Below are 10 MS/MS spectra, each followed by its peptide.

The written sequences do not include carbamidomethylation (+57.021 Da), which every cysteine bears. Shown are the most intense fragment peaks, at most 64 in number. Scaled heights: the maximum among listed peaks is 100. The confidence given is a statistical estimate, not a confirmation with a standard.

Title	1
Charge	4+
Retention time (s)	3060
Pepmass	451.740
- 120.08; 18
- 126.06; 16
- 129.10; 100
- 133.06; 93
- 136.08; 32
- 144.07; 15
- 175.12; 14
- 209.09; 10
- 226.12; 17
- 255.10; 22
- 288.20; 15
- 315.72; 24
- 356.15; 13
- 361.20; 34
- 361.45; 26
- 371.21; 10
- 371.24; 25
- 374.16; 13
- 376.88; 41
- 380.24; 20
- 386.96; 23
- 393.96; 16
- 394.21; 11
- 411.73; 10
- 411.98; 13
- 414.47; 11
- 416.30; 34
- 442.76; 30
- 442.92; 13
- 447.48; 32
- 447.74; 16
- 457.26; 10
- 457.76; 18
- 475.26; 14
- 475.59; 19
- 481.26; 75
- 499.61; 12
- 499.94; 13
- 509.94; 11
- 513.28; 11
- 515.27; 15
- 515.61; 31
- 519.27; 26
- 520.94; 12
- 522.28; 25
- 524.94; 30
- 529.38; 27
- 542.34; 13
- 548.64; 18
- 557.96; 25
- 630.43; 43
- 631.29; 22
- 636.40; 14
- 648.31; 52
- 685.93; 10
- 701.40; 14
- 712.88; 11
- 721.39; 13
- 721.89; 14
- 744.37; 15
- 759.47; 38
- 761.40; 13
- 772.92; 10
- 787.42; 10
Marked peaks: y1 +N 133.06; y4 +RMV 519.27; y5 +E 648.31; y6 +I 761.40; y13(3+) 520.94; b8(2+) 457.76; b9(2+) +E 522.28; b12(2+) +IER 721.39; b12(3+) 481.26; b13(3+) +M 524.94; b14(3+) +V 557.96; y5-NH3 631.29; y6-NH3 744.37; b2-H2O 226.12; b9-H2O(2+) 513.28; b12-NH3(2+) 712.88; precursor-NH3(4+) 447.48; precursor-NH3(4+) M+1 447.74; b12(2+) M+1 721.89
Possible sequences:
1. DKGRLSKEEIERMVN 98%
Formula: C74H130N24O26S; Precursor neutral mass: 1802.931 Da

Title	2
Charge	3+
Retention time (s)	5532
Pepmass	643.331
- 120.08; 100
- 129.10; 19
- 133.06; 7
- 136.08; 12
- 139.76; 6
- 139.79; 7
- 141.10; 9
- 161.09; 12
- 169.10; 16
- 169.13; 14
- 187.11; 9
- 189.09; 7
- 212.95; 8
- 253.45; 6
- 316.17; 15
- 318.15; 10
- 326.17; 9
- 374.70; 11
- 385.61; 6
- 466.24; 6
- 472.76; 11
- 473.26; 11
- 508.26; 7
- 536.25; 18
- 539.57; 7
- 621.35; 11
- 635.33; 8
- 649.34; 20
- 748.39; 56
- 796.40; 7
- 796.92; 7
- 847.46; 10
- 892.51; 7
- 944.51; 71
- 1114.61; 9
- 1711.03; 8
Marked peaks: y5(2+) 326.17; y6 +P 748.39; y6(2+) 374.70; y7 +V 847.46; y8 +P 944.51; y8(2+) 472.76; y10 +GI 1114.61; y14(2+) 796.92; b2 +TS 189.09; b3-H2O 318.15; a2 161.09; int(PA-CO) 141.10; int(PA) 169.10; int(FPA) 316.17; int(PAFYG) 536.25; int(PAFYGI) 649.34; Imm-F 120.08; Imm-Y 136.08; y8(2+) M+1 473.26
Possible sequences:
1. TSFPAFYGIPVPNQRHP 90%
Formula: C91H130N24O23; Protein: non-specific serine/threonine protein kinase (LOC113493668, A0A7E5VGT0); Precursor neutral mass: 1926.971 Da

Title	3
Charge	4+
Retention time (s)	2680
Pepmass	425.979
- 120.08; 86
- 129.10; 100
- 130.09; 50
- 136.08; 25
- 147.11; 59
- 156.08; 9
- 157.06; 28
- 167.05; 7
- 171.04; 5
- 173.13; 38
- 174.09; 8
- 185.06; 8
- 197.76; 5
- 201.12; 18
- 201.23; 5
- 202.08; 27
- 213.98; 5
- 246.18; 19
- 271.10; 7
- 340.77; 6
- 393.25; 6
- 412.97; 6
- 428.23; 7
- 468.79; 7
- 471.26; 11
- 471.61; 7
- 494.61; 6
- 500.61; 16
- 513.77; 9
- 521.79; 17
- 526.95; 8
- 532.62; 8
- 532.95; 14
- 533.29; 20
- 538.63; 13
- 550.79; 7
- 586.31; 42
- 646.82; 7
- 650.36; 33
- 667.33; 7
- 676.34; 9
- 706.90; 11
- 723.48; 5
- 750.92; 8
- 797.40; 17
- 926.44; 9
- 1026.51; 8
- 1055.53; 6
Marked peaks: y1 +K 147.11; y2 +V 246.18; y3 +F 393.25; y8(2+) 471.26; y9(2+) +T 521.79; y10(2+) +E 586.31; y11(2+) +K 650.36; y12(2+) +L 706.90; y12(3+) 471.61; y13(3+) +S 500.61; y14(3+) +N 538.63; b2 +SN 202.08; y1-H2O 129.10; y1-NH3 130.09; b2-NH3 185.06; b3-H2O 271.10; b10-H2O(2+) 513.77; a2 174.09; int(SL-CO) 173.13; int(SL) 201.12; Imm-F 120.08; Imm-Y 136.08
Possible sequences:
1. SNSLKETARGTYFVK 99%
Formula: C75H121N21O24; Protein: Kinesin-like protein KIF20B isoform X1 (LOC113499871, A0A7E5W7P1); Precursor neutral mass: 1699.887 Da

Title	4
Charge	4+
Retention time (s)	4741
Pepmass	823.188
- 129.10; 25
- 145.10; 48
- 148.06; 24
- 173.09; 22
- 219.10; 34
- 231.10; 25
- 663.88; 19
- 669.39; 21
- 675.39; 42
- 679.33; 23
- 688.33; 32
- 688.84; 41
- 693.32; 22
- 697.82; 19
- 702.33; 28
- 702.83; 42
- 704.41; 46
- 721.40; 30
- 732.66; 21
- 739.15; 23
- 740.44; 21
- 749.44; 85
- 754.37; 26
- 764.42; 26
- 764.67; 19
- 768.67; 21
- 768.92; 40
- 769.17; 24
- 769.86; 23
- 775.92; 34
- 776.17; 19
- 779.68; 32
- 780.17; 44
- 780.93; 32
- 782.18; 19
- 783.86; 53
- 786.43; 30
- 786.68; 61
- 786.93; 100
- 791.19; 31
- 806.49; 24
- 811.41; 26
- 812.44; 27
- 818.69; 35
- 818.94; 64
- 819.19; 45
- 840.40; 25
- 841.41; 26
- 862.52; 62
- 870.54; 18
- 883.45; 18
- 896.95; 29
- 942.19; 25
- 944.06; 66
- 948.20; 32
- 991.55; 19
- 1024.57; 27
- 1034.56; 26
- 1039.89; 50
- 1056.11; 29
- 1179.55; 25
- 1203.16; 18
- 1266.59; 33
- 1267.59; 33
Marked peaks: y1 +E 148.06; y2 +A 219.10; y14(2+) 749.44; y16(2+) +LL 862.52; y17(2+) +Y 944.06; y18(3+) +H 675.39; y19(2+) +S 1056.11; y19(3+) 704.41; y26(3+) 1039.89; y26(4+) 780.17; b2 +AT 173.09; b9 1179.55; b10 +S 1266.59; b11(2+) +H 702.33; b12(2+) +Y 783.86; b13(2+) +L 840.40; b14(2+) +L 896.95; b26(3+) 1024.57; y14-H2O(2+) 740.44; b11-H2O(2+) 693.32; a2 145.10; precursor-H2O(4+) 818.69; precursor-NH3(4+) 818.94; int(TE) 231.10; b11(2+) M+1 702.83; precursor-NH3(4+) M+1 819.19; b10 M+1 1267.59
Possible sequences:
1. ATPFRQWYESHYLLPLGRKKGAKLTEAE 90%
Formula: C152H233N41O41; Precursor neutral mass: 3288.723 Da

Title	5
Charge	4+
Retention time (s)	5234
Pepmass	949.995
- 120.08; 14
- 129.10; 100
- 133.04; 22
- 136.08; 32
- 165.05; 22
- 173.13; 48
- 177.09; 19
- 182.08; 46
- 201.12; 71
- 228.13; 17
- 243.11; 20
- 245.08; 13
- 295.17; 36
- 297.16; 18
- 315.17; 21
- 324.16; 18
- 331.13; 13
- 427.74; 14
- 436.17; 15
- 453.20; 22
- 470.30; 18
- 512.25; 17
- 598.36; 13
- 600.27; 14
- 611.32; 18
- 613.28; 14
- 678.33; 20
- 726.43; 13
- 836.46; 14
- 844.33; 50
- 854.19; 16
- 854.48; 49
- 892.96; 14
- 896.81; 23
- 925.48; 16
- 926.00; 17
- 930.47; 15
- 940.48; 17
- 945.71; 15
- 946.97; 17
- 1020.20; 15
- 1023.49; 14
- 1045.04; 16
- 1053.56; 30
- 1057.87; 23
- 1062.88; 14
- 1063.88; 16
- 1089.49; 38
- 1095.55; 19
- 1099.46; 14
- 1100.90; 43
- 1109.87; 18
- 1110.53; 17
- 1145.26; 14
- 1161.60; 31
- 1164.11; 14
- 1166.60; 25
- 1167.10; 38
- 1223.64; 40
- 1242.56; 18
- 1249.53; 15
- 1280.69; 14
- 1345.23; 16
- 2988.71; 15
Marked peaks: y1 +Y 182.08; y2 +L 295.17; b4 470.30; b5 +Q 598.36; b6 +Q 726.43; b7 +Q 854.48; b7(2+) 427.74; b11 1280.69; b18(2+) 1053.56; b20(2+) +PE 1166.60; b7-H2O 836.46; b18-NH3(2+) 1045.04; a2 201.12; int(NIS-H2O) 297.16; int(NIS) 315.17; int(PKQQE) 611.32; int(PCLQN) 613.28; Imm-C(cam) 133.04; Imm-Y 136.08; b20(2+) M+1 1167.10
Possible sequences:
1. DIKLQQQPSIEQSPKQQEPEIKNPCLQNISLY picked at isotope +3 85%
2. another sequence or form 15%
Formula: C165H269N45O55S; Protein: Uncharacterized protein LOC113494676 isoform X1 (LOC113494676, A0A7E5VKP1); Precursor neutral mass: 3795.951 Da (M+3 peak)

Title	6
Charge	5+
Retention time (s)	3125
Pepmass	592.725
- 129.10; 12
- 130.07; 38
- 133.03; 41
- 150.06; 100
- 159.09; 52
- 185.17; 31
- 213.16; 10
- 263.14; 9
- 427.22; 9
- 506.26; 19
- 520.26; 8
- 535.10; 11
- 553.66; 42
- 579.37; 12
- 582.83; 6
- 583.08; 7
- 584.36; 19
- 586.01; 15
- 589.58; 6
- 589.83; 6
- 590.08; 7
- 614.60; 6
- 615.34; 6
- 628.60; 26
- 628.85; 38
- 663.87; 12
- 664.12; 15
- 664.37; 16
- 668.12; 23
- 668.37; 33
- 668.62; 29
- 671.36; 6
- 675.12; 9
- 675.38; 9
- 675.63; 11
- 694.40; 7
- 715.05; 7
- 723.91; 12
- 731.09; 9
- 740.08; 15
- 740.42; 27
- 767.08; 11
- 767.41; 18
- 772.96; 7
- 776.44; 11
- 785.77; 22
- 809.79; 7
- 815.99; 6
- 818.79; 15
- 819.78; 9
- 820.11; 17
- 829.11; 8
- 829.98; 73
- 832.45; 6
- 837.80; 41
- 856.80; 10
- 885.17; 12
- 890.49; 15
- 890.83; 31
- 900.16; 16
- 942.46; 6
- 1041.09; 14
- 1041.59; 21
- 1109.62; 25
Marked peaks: y1 +M 150.06; y2 +I 263.14; b2 +VI 213.16; b13(2+) 772.96; b14(2+) +N 829.98; b14(3+) 553.66; b15(3+) +P 586.01; b18(2+) +PVE 1041.09; b18(3+) 694.40; b19(2+) +H 1109.62; b19(3+) 740.08; b20(3+) +H 785.77; b21(3+) +V 818.79; b22(3+) +G 837.80; a2 185.17; Imm-W 159.09; b19(3+) M+1 740.42; b18(2+) M+1 1041.59
Possible sequences:
1. VITSRKHKTRHSLNPPVEHHVGWIM 90%
Formula: C132H211N43O33S; Protein: La-related protein 1-like (LOC113508673, A0A7E5X2W4); Precursor neutral mass: 2958.589 Da

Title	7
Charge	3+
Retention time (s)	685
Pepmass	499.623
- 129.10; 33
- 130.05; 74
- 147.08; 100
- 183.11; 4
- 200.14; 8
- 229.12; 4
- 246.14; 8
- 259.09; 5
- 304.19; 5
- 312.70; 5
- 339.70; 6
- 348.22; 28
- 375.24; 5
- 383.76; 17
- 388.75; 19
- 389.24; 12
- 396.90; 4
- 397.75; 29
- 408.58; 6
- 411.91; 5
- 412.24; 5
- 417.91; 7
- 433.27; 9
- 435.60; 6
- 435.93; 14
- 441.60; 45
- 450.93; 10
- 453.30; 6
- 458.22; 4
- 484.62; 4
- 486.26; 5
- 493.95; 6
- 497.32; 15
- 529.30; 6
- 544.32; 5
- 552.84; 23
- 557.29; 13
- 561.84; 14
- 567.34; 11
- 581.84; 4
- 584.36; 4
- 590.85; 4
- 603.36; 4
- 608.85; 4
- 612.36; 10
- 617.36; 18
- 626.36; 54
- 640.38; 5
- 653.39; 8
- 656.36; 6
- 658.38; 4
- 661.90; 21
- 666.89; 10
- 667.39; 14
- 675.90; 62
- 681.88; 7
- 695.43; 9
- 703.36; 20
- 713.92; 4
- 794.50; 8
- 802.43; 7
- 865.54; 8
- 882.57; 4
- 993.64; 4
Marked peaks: y1 +Q 147.08; y2 +V 246.14; y6 703.36; y7 +V 802.43; b4 453.30; b5 +N 567.34; b6 +K 695.43; b6(2+) 348.22; b7 +V 794.50; b7(2+) 397.75; b8 +A 865.54; b8(2+) 433.27; b9 +K 993.64; b9(2+) 497.32; b10(2+) +E 561.84; b11(2+) +E 626.36; b12(2+) +V 675.90; y1-NH3 130.05; y2-NH3 229.12; b6-NH3(2+) 339.70; b7-H2O(2+) 388.75; b7-NH3(2+) 389.24; b10-H2O(2+) 552.84; b11-H2O(2+) 617.36; b12-H2O(2+) 666.89; b12-NH3(2+) 667.39; precursor-NH3(3+) 493.95; int(AK) 200.14; int(EE) 259.09; int(AKEE) 458.22; int(KEEV) 486.26
Possible sequences:
1. APRKNKVAKEEVQ 99%
Formula: C64H113N21O20; Protein: 40S ribosomal protein S14 (LOC113500782, A0A7E5WBC0); Precursor neutral mass: 1495.847 Da

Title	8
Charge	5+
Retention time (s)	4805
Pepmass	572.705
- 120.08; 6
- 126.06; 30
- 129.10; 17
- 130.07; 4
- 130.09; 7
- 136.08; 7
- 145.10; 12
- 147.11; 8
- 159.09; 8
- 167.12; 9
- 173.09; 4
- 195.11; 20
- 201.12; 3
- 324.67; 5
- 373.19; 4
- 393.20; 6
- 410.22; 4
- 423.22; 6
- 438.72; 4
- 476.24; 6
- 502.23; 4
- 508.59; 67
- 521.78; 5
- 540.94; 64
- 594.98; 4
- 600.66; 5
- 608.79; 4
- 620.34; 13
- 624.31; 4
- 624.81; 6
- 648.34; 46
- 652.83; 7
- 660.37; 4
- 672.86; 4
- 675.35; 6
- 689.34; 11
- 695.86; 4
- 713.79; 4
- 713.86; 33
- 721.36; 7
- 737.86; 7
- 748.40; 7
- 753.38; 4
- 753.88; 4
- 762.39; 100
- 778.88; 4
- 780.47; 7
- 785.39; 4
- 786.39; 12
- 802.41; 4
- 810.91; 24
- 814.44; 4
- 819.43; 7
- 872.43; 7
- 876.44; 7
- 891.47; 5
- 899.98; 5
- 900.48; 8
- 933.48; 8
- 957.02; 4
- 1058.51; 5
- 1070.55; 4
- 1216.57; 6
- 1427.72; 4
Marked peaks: y1 +K 147.11; y5 620.34; y6 +Q 748.40; y7 +A 819.43; y7(2+) 410.22; y12(2+) 652.83; y13(2+) +H 721.36; y16(2+) +LLN 891.47; y18(3+) +EI 675.35; b2 +TA 173.09; b6 624.31; b17(2+) 899.98; y1-H2O 129.10; y1-NH3 130.09; y7-NH3 802.41; a2 145.10; b17(2+) M+1 900.48
Possible sequences:
1. TAGHEKIVEILLNHGADIEAQSERTK 90%
Formula: C122H203N37O42; Protein: Ankyrin repeat domain-containing protein 17 isoform X1 (LOC113496677, A0A7E5VUF2); Precursor neutral mass: 2858.489 Da

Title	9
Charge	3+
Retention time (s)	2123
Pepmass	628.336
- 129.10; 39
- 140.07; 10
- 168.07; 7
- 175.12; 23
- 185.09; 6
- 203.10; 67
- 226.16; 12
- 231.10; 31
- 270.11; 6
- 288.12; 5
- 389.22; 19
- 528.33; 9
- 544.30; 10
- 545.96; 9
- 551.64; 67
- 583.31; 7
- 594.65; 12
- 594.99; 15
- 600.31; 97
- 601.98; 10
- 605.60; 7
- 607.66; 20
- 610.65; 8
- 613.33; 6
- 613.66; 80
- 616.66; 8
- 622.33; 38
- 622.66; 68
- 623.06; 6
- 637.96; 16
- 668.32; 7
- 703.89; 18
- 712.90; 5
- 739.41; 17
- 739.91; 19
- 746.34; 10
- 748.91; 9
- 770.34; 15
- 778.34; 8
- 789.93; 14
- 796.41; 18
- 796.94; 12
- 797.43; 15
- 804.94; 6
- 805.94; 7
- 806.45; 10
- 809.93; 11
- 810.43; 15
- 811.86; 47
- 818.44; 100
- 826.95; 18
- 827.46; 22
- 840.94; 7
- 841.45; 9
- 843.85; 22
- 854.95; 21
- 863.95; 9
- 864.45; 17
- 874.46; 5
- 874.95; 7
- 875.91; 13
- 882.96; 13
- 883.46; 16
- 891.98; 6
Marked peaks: y1 +R 175.12; y5 668.32; y6 +K 796.41; y14(2+) 826.95; y14(3+) 551.64; y15(3+) +E 594.65; b2 +TE 231.10; b3 +G 288.12; b10(2+) 544.30; b15(2+) 854.95; y11-NH3(2+) 703.89; y12-NH3(2+) 739.41; y13-NH3(2+) 789.93; y14-NH3(2+) 818.44; y15-NH3(2+) 882.96; b3-H2O 270.11; a2 203.10; precursor-H2O(3+) 622.33; precursor-NH3(3+) 622.66; y15(3+) M+1 594.99; y12-NH3(2+) M+1 739.91; y14(2+) M+1 827.46; y15-NH3(2+) M+1 883.46
Possible sequences:
1. TEGTATIRTRKFMTNR 90%
Formula: C78H135N27O25S; Protein: 40S ribosomal protein S24 (LOC113494829, A0A7E5VLP1); Precursor neutral mass: 1881.986 Da

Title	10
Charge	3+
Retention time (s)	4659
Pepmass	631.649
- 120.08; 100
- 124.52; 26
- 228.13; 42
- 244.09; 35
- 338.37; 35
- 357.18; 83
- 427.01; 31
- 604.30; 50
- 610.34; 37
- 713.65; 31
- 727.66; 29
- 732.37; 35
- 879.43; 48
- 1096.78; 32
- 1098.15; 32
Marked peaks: y5 604.30; y6 +Q 732.37; y7 +F 879.43; b2 +LN 228.13; b3 +E 357.18; int(NE) 244.09; Imm-F 120.08
Possible sequences:
1. LNELLETSNFQNRDLS 90%
Formula: C80H129N23O30; Protein: Proteasome activator complex subunit 3 isoform X1 (LOC113498463, A0A7E5W0X8); Precursor neutral mass: 1891.925 Da

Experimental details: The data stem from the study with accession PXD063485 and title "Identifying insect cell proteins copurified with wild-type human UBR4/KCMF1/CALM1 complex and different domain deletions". Organism of origin: Trichoplusia ni. Recorded for this sample: strain: High Five cells; material: purified recombinant human UBR4/KCMF1/CALM1 complex with copurified insect proteins; extract: HisTrap affinity and size-exclusion purification. The digest was prepared with Asp-N. Measured on Orbitrap Exploris 480 (HCD).